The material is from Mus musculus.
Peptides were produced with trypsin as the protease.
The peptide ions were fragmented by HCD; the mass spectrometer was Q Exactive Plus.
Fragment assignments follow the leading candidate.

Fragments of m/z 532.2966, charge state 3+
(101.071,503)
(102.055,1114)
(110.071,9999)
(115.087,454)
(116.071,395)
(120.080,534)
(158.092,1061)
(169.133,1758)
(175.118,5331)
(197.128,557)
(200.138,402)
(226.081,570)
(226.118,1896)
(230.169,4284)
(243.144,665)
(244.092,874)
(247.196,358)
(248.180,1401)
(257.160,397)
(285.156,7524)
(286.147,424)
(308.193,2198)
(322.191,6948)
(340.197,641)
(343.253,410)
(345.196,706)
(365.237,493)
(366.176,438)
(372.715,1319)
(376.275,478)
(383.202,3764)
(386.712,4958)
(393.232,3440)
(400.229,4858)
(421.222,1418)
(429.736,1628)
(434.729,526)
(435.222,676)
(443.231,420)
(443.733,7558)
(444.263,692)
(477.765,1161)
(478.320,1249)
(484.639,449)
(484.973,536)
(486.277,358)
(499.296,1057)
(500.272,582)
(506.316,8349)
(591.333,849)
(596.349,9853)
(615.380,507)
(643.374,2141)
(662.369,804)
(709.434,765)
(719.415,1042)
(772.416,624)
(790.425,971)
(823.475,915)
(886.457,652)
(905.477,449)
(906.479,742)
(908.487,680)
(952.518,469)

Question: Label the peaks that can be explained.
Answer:
- 101.071: imm. Q
- 102.055: imm. E
- 110.071: imm. H
- 158.092: y1-NH3
- 169.133: PV-CO internal
- 175.118: y1
- 197.128: PV internal
- 226.081: EN-H2O internal
- 226.118: PQ internal
- 230.169: intact tag
- 244.092: EN internal
- 286.147: y2-NH3
- 322.191: b3^2
- 365.237: a1
- 383.202: y3-NH3
- 386.712: b4^2
- 393.232: b1
- 400.229: y3
- 434.729: b5-H2O^2
- 435.222: b5-NH3^2
- 443.733: b5^2
- 478.320: a2
- 499.296: y4
- 500.272: b6^2
- 506.316: b2
- 596.349: y5
- 615.380: a3
- 643.374: b3
- 709.434: y6
- 772.416: b4
- 823.475: y7
- 886.457: b5
- 952.518: y8

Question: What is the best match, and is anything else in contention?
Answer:
1. (tmt)-YLHENLPVPQR [high, 90%]

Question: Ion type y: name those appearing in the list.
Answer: y1, y3, y4, y5, y6, y7 and y8.

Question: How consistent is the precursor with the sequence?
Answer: Theory gives m/z 532.3016; the error is then -9.4 ppm.